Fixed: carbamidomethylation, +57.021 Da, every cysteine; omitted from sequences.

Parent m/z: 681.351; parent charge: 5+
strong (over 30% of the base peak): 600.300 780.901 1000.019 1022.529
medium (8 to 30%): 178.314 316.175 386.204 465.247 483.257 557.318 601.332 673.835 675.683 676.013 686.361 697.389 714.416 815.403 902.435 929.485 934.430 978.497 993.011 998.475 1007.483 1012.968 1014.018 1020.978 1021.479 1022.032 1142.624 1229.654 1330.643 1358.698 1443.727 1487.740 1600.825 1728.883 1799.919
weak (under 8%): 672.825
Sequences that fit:
- ANKFTETNPQVYYQASLRPYGVTVYHSLR (0.60)
Ion assignments:
483.257 y12(3+)
1600.825 y27-NH3(2+)
978.497 b17(2+)

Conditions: Source organism: Homo sapiens. The sample: method: Orbitrap Fusion Lumos, trypsin digest, EThcD. The protein sample was treated with trypsin for digestion. Method used for fragmentation: EThcD.